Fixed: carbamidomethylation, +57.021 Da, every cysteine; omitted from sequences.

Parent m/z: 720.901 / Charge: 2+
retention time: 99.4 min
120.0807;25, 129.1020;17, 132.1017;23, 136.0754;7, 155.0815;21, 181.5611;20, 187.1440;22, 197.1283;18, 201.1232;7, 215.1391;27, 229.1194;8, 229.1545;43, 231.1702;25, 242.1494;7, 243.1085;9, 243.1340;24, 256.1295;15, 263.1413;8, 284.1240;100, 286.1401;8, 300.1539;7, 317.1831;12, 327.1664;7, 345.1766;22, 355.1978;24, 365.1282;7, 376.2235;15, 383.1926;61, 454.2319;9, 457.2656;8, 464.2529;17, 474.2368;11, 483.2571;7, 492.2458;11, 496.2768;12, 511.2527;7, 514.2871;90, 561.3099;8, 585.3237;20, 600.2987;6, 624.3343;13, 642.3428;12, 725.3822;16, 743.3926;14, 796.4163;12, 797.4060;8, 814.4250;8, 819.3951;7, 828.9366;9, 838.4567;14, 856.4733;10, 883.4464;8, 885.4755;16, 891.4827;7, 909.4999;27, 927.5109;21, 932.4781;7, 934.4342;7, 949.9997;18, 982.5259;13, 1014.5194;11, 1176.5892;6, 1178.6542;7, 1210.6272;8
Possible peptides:
- TLLEGQTLAPGEVL (0.99)
PTMs: none
Bond coverage: 9 of 13
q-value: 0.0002
Precursor neutral mass: 1439.787 Da
Residues the ladder does not order: T1-L2, L3-E4, P10-E12
Matched peaks:
- 132.1017: y1+
- 231.1702: y2+
- 585.3237: y6+
- 215.1391: b2+
- 457.2656: b4+
- 514.2871: b5+
- 642.3428: b6+
- 743.3926: b7+
- 856.4733: b8+
- 927.5109: b9+
- 1210.6272: b12+
- 197.1283: b2-H2O+
- 496.2768: b5-H2O+
- 624.3343: b6-H2O+
- 725.3822: b7-H2O+
- 909.4999: b9-H2O+
- 187.1440: a2+
- 284.1240: PGE internal
- 286.1401: GEV internal
- 300.1539: LEG internal
- 383.1926: PGEV internal

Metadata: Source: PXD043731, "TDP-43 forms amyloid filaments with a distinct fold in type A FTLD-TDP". The biological material was derived from Homo sapiens. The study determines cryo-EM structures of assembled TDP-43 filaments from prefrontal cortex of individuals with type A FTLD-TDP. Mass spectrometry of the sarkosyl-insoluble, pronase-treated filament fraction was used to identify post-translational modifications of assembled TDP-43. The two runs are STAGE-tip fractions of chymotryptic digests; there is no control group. Proteins were subjected to digestion with chymotrypsin. Spectra were acquired by HCD fragmentation; the instrument was Orbitrap Eclipse.